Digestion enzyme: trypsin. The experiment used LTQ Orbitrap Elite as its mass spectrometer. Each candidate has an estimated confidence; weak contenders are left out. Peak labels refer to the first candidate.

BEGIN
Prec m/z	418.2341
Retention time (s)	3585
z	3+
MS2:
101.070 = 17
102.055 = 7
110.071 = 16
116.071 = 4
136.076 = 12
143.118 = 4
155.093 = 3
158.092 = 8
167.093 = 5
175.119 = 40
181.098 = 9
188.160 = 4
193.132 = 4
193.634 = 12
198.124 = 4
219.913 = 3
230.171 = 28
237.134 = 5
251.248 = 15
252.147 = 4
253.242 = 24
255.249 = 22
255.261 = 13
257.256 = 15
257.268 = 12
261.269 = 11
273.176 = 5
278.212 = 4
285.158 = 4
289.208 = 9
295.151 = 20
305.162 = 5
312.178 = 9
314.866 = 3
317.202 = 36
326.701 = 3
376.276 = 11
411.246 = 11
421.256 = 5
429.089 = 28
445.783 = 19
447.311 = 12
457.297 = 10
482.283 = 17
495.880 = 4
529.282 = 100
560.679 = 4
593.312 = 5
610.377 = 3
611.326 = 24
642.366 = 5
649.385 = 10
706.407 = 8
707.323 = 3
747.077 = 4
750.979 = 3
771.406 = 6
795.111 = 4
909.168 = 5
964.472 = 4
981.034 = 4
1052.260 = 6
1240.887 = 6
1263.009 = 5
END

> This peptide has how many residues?
It has 9 residues.

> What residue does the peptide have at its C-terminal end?
Arginine, i.e. R.

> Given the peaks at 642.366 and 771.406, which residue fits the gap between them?
A residue mass of 129.043, that of glutamate (E), matches the observed gap of 129.040.

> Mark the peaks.
175.119 (y1 +R); 312.178 (y2 +H); 411.246 (y3 +V); 482.283 (y4 +A); 611.326 (y5 +E); 317.202 (b1 +[TMT6plex]-S); 529.282 (b3 +PD); 642.366 (b4 +I); 771.406 (b5 +E); 158.092 (y1-NH3); 295.151 (y2-NH3); 593.312 (y5-H2O); 289.208 (a1); 237.134 (int VH); 102.055 (imm. E); 110.071 (imm. H); 230.171 (intact tag)

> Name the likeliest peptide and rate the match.
[TMT6plex]-SPDIEAVHR [99%]

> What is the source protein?
Histidine ammonia-lyase (A0A3Q2DZE0), residues 597 to 605.

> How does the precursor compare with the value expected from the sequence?
Against the calculated m/z of 418.2331, the error is +2.4 ppm.